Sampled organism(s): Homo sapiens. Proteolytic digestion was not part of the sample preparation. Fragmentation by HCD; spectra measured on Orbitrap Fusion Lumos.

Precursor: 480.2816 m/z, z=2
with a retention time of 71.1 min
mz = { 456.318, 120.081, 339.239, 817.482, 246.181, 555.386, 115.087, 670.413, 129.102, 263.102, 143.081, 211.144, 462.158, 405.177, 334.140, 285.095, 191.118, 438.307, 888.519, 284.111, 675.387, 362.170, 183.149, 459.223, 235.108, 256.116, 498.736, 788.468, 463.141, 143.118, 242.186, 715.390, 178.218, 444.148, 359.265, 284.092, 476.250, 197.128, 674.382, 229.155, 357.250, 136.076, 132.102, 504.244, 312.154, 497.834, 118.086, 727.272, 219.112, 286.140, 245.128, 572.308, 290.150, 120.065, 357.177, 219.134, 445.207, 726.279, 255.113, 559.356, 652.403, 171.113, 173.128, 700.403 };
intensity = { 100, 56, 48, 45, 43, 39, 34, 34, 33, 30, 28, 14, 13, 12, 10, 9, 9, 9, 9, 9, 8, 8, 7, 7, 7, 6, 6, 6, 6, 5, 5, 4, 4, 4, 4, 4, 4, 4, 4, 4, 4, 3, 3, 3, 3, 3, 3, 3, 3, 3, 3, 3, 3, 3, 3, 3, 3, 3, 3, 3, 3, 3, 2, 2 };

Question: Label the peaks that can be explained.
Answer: 118.086 is y1, 246.181 is y2, 359.265 is y3, 456.318 is y4, 555.386 is y5, 670.413 is y6, 817.482 is y7, 888.519 is y8, 143.081 is b2, 290.150 is b3, 405.177 is b4, 504.244 is b5, 229.155 is y2-NH3, 438.307 is y4-H2O, 652.403 is y6-H2O, 115.087 is a2, 476.250 is a5, 183.149 is PL-CO internal, 191.118 is AF-CO internal, 197.128 is VP internal, 211.144 is PL internal, 219.112 is AF internal, 235.108 is FD-CO internal, 242.186 is LK internal, 263.102 is FD internal, 312.154 is DVP internal, 334.140 is AFD internal, 339.239 is PLK internal, 362.170 is FDV internal, 459.223 is FDVP internal, 120.081 is immonium F

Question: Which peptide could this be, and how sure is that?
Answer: AAFDVPLKV (secure, 99%)